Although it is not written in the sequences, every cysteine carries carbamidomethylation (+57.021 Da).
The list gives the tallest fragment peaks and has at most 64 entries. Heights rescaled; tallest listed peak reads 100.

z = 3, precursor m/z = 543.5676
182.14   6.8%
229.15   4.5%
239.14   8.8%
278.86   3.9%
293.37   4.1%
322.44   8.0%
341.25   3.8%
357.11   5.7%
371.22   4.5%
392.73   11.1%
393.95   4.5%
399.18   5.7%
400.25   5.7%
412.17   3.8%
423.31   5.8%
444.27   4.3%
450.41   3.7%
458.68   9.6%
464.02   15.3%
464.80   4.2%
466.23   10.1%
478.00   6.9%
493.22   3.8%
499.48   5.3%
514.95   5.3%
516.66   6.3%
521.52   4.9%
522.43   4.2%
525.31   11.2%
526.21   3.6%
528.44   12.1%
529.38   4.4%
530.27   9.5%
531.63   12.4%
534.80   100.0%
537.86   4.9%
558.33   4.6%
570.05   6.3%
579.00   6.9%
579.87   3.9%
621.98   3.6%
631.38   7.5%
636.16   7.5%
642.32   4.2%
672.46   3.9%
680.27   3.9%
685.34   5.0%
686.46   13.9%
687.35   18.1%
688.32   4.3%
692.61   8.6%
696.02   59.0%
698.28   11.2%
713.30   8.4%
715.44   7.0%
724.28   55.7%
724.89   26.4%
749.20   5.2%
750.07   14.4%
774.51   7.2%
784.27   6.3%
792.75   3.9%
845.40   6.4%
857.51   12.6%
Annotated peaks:
182.14	y1+
239.14	y2+
392.73	b7++
423.31	y7++
458.68	y8++
466.23	b8++
530.27	b9++
631.38	b11++
680.27	y6-H2O+
696.02	b12++
698.28	y6+
713.30	b6+
724.28	b13++
784.27	b7+
845.40	y7+
Best candidate: SHDPFEAFKDSEGY
Probability correct: 99%
Monoisotopic mass: 1627.6791 Da
Precursor error: +1.2 ppm
Matched intensity: 34%
Protein's organism: Homo sapiens
Order not shown by the fragments: S1-E6, D10-S11

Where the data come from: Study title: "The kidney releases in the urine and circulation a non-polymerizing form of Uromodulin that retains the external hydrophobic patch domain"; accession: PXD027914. The biological source of the sample is Homo sapiens. Recorded for this sample: method: Orbitrap Fusion Lumos, chymotrypsin digest, CID. The protease used was chymotrypsin. The technique used to fragment the peptides was CID. Fragments were measured at unit resolution, so match them within 0.5 m/z.